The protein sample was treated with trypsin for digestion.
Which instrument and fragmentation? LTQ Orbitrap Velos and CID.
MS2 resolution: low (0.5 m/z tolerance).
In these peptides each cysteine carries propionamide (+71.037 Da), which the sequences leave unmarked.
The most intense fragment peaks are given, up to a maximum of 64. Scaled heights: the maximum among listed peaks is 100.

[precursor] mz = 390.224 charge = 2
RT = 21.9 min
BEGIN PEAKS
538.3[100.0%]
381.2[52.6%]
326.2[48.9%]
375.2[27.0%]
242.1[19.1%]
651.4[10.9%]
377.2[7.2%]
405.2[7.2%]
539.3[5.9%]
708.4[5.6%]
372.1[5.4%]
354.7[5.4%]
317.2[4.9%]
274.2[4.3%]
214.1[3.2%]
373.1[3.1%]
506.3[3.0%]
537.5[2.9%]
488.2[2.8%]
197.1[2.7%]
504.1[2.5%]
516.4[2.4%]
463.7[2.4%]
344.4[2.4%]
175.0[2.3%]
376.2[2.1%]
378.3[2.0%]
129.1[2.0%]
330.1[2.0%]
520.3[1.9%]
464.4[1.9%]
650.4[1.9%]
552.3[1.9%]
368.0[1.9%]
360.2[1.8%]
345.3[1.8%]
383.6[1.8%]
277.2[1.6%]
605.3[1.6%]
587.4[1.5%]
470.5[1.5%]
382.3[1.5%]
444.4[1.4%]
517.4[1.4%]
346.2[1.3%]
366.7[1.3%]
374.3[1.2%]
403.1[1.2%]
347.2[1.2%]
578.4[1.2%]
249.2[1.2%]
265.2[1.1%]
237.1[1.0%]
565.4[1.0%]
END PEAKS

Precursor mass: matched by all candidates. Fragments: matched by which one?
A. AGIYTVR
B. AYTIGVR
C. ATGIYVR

Answer: A, AGIYTVR. How many b and y ions match? 13 for A, 7 for B and 6 for C.

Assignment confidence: confident, 99%
What each peak is: 175.0 y1+; 214.1 a3+; 242.1 b3+; 274.2 y2+; 326.2 y5++; 354.7 y6++; 375.2 y3+; 376.2 y3+ isotope; 377.2 a4+; 381.2 precursor-H2O++; 405.2 b4+; 488.2 b5-H2O+; 506.3 b5+; 538.3 y4+; 539.3 y4+ isotope; 651.4 y5+; 708.4 y6+